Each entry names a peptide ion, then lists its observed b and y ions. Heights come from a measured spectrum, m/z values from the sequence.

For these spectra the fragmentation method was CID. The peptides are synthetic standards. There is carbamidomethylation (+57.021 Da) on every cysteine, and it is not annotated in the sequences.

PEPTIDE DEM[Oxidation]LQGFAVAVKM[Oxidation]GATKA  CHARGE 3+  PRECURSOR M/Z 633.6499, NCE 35
[195.62,21] y4²⁺
[218.15,133] y2
[224.13,28] y5²⁺
[245.08,1380] b2
[319.20,58] y3
[390.23,128] y4
[392.11,1627] b3
[411.23,150] y8²⁺
[446.75,531] y9²⁺
[447.26,531] y5
[496.28,450] y10²⁺
[505.20,694] b4
[531.80,765] y11²⁺
[594.29,652] y6
[605.34,734] y12²⁺
[653.33,175] b12²⁺
[690.28,510] b6
[697.88,6327] y14²⁺
[722.39,518] y7
[726.85,312] b13²⁺
[754.42,8241] y15²⁺
[755.36,1168] b14²⁺
[790.88,184] b15²⁺
[821.45,319] y8
[827.94,9999] y16²⁺
[837.34,259] b7
[892.46,465] y17²⁺
[892.49,465] y9
[905.45,205] b17²⁺
[908.38,155] b8
[991.56,150] y10
[1007.45,67] b9
[1062.60,116] y11
[1078.49,75] b10
[1177.56,77] b11
[1209.67,3] y12
[1266.69,6] y13
[1305.65,3] b12
[1394.75,5] y14

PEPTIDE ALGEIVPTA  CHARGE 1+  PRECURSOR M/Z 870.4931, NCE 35
[242.15,1] b3
[288.16,395] y3
[371.19,571] b4
[387.22,535] y4
[484.28,1290] b5
[500.31,63] y5
[583.34,9999] b6
[629.35,23] y6
[680.40,303] b7
[686.37,102] y7
[781.45,698] b8
[799.46,27] y8

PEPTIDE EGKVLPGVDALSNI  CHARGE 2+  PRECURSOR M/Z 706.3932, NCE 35
[246.14,190] y2
[315.17,201] b3
[333.18,489] y3
[341.20,70] b7²⁺
[414.23,373] b4
[446.26,198] y4
[448.25,14] b9²⁺
[517.30,256] y5
[527.32,4787] b5
[540.31,173] b11²⁺
[583.82,130] b12²⁺
[613.36,51] y12²⁺
[624.37,304] b6
[632.33,1941] y6
[640.85,1208] b13²⁺
[641.87,534] y13²⁺
[681.39,81] b7
[731.39,47] y7
[780.46,1507] b8
[788.41,167] y8
[885.47,9999] y9
[895.49,411] b9
[966.53,364] b10
[998.55,876] y10
[1079.61,1155] b11
[1097.62,206] y11
[1166.64,514] b12
[1225.72,3] y12
[1280.68,41] b13
[1282.74,67] y13

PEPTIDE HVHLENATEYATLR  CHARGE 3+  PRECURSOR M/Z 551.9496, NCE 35
[175.12,234] y1
[195.13,17] y3²⁺
[237.13,320] b2
[244.14,138] b4²⁺
[288.20,752] y2
[308.66,1227] b5²⁺
[312.18,744] y5²⁺
[365.69,2917] b6²⁺
[374.19,368] b3
[376.70,111] y6²⁺
[389.25,2597] y3
[401.20,8612] b7²⁺
[427.22,1149] y7²⁺
[451.73,5859] b8²⁺
[460.29,5419] y4
[462.74,163] y8²⁺
[487.28,440] b4
[516.25,9999] b9²⁺
[519.76,653] y9²⁺
[584.29,821] y10²⁺
[597.78,3061] b10²⁺
[616.32,1378] b5
[623.35,9687] y5
[633.30,3156] b11²⁺
[640.83,143] y11²⁺
[683.82,980] b12²⁺
[730.36,727] b6
[740.36,188] b13²⁺
[752.39,5541] y6
[801.40,1854] b7
[853.44,3442] y7
[902.45,524] b8
[924.48,351] y8
[1031.49,730] b9
[1038.52,635] y9
[1167.56,11] y10
[1194.55,10] b10
[1280.65,10] y11

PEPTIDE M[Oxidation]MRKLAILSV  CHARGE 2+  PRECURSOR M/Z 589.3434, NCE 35
[205.12,1319] y2
[279.08,320] b2
[318.20,1438] y3
[372.25,418] y7²⁺
[374.20,356] b6²⁺
[430.75,2693] b7²⁺
[435.18,757] b3
[450.31,254] y8²⁺
[487.29,6723] b8²⁺
[502.32,749] y5
[530.80,9999] b9²⁺
[615.41,82] y6
[676.36,1206] b5
[743.50,136] y7
[747.40,1446] b6
[860.48,3193] b7
[899.60,168] y8
[973.57,1600] b8
[1030.64,159] y9
[1060.60,566] b9

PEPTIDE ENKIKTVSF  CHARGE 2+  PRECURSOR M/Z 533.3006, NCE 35
[166.09,2041] y1
[243.14,193] b4²⁺
[244.09,839] b2
[253.12,9716] y2
[291.17,24] y5²⁺
[347.71,16] y6²⁺
[352.19,834] y3
[357.71,169] b6²⁺
[372.19,875] b3
[407.25,276] b7²⁺
[411.76,2397] y7²⁺
[450.76,2414] b8²⁺
[453.23,1472] y4
[468.78,9999] y8²⁺
[485.27,2705] b4
[581.33,6742] y5
[613.37,968] b5
[694.41,7558] y6
[714.41,242] b6
[813.48,3073] b7
[822.51,2932] y7
[900.51,1018] b8

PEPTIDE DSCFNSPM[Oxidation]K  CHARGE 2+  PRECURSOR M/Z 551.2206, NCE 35
[203.07,475] b2
[294.15,396] y2
[296.64,21] y5²⁺
[363.10,2123] b3
[370.18,11] y6²⁺
[391.20,4299] y3
[450.19,9999] y7²⁺
[478.23,5229] y4
[493.71,1466] y8²⁺
[510.17,2186] b4
[592.28,4731] y5
[624.21,1814] b5
[711.24,1478] b6
[739.34,7255] y6
[808.29,137] b7
[899.38,1940] y7
[955.33,955] b8

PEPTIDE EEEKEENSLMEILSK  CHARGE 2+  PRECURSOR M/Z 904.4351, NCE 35
[347.23,2820] y3
[388.14,662] b3
[417.24,257] y7²⁺
[460.31,3086] y4
[488.20,390] b8²⁺
[516.23,666] b4
[517.78,345] y9²⁺
[582.30,672] y10²⁺
[589.36,3103] y5
[610.26,1218] b10²⁺
[645.27,1758] b5
[710.87,4606] y12²⁺
[720.40,3672] y6
[731.32,788] b12²⁺
[774.32,1990] b6
[775.39,9999] y13²⁺
[787.87,547] b13²⁺
[831.38,1534] b14²⁺
[833.48,3039] y7
[839.91,3193] y14²⁺
[888.36,1889] b7
[920.51,2964] y8
[975.39,787] b8
[1034.56,6161] y9
[1088.47,751] b9
[1163.60,7812] y10
[1219.51,705] b10
[1292.64,8349] y11
[1348.56,2373] b11
[1420.74,1318] y12
[1461.64,2242] b12
[1549.78,332] y13
[1574.73,2085] b13
[1661.76,831] b14
[1678.82,104] y14

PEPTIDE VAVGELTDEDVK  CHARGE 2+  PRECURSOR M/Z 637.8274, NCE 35
[246.18,740] y2
[270.18,699] b3
[327.20,301] b4
[361.21,460] y3
[410.21,114] y7²⁺
[456.25,1091] b5
[474.73,108] y8²⁺
[490.25,716] y4
[503.24,52] y9²⁺
[552.77,9999] y10²⁺
[569.33,2123] b6
[588.29,857] y11²⁺
[605.28,2031] y5
[670.38,417] b7
[706.33,4489] y6
[785.40,520] b8
[819.41,4143] y7
[914.45,406] b9
[948.45,1337] y8
[1005.47,6196] y9
[1029.47,1520] b10
[1104.54,2500] y10
[1128.54,1050] b11
[1175.58,196] y11

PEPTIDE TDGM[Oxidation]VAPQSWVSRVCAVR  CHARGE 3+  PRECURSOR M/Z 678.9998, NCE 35
[217.08,154] b2
[253.13,54] y4²⁺
[274.10,245] b3
[274.19,245] y2
[345.22,167] y3
[421.14,707] b4
[424.23,239] y7²⁺
[473.77,627] y8²⁺
[505.26,296] y4
[520.21,898] b5
[591.24,738] b6
[604.32,284] y5
[610.32,233] y10²⁺
[674.35,54] y11²⁺
[688.30,91] b7
[722.88,9272] y12²⁺
[758.40,9999] y13²⁺
[760.42,378] y6
[765.87,214] b14²⁺
[807.93,5327] y14²⁺
[816.36,210] b8
[845.89,160] b15²⁺
[847.46,130] y7
[881.41,746] b16²⁺
[881.45,746] y15²⁺
[903.39,152] b9
[909.96,2595] y16²⁺
[946.53,199] y8
[967.47,255] y17²⁺
[1089.47,16] b10
[1132.60,41] y9
[1188.54,24] b11
[1219.64,61] y10

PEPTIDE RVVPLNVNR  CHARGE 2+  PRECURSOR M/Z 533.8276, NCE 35
[175.12,2795] y1
[226.65,126] b4²⁺
[256.18,795] b2
[283.19,29] b5²⁺
[289.16,482] y2
[308.18,69] y5²⁺
[340.22,103] b6²⁺
[355.25,7402] b3
[356.71,1927] y6²⁺
[388.23,598] y3
[389.75,706] b7²⁺
[406.24,444] y7²⁺
[452.30,541] b4
[455.78,27] y8²⁺
[502.27,1761] y4
[565.38,2519] b5
[615.36,529] y5
[679.42,5649] b6
[712.41,9999] y6
[778.49,3957] b7
[811.48,5258] y7
[892.54,8617] b8
[910.55,9735] y8